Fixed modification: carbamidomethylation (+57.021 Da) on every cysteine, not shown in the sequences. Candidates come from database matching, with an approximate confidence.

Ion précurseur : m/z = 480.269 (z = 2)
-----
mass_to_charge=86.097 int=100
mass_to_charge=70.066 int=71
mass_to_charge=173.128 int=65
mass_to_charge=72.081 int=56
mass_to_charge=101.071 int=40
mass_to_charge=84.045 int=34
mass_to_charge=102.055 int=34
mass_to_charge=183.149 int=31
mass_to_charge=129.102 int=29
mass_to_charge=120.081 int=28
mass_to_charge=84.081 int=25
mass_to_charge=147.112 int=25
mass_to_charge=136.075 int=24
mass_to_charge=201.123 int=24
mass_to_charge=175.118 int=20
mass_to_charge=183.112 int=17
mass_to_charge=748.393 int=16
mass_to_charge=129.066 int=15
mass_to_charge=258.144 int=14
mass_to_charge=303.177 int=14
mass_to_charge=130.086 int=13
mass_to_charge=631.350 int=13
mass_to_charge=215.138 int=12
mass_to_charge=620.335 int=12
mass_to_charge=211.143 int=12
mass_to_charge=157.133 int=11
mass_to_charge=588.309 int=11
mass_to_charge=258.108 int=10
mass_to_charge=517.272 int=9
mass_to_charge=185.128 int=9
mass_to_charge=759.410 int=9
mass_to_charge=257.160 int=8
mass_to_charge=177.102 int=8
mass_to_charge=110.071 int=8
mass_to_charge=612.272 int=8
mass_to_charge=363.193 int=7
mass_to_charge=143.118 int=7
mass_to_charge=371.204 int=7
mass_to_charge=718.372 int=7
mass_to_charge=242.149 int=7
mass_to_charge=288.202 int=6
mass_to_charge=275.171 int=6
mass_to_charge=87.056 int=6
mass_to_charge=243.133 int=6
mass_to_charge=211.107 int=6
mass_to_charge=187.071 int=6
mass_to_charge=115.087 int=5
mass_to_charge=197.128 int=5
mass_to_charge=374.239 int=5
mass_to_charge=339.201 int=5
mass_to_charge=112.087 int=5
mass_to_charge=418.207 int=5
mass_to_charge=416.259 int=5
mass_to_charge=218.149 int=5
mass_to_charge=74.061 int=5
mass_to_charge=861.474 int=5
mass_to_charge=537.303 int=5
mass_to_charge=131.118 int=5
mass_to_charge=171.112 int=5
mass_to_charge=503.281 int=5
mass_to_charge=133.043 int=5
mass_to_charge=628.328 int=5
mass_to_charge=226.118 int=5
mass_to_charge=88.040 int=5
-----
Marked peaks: y1 175.12; y2 303.18; y3 416.26; y5 631.35; y6 759.41; b2 201.12; y6-H2O++ 371.20; b2-H2O 183.11; a2 173.13; immonium Q-NH3 84.05; immonium L/I 86.10; immonium Q 101.07; immonium R-NH3 112.09
Possible identities:
1. SLQSQLQR (confidence 95%)
Calculated monoisotopic mass: 958.5196 Da
Bond coverage: 5 of 7
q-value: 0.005
Source protein: SAC1 like phosphatidylinositide phosphatase a (SACM1L, A0A671VH13)
Location: 408-415
Species: Sparus aurata
Measured neutral mass: 958.523 Da
Stretches of unproven order: S1-L2, S4-Q5

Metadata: The sample was prepared from Sparus aurata. Experimental condition: material: skin mucus; treatment: hypoxia. The peptides result from digestion with trypsin. The instrument in this experiment was Q Exactive.